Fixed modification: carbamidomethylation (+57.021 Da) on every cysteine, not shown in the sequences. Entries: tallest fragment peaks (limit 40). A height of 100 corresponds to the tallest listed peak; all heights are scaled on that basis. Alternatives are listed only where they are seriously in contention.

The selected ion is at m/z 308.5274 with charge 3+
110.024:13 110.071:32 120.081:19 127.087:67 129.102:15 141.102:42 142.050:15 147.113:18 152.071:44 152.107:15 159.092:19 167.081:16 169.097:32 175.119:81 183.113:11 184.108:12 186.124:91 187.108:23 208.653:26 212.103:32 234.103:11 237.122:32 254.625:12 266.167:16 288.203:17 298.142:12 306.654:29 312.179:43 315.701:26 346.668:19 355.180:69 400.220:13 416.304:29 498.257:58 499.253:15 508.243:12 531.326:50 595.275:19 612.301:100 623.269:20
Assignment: RHVRISR
Conf.: good, 90%
Chemical formula: C38H70N18O9 | Theoretical neutral mass: 922.5573 Da | Intensity explained: 17% | Protein match: Bone morphogenetic protein 2 (BMP2, P12643) | Position in protein: 242-248 | Taxon: Homo sapiens | Observed mass: 922.560 Da | Residues the ladder does not order: R1-H2, R4-S6
Fragment annotation: y1 175.12, y4 531.33, H immonium 110.07, y5 2+ 315.70, y4 2+ 266.17

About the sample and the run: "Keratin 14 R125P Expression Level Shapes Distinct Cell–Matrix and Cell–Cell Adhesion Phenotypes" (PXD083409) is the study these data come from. Material from Homo sapiens was analysed. The sample: material: integrin adhesion complexes from keratinocytes; time: 72 h culture; extract: DTBP-crosslinked integrin adhesion complex isolation, in-gel trypsin digestion. Cleaved with trypsin. Spectra were acquired on Q Exactive HF.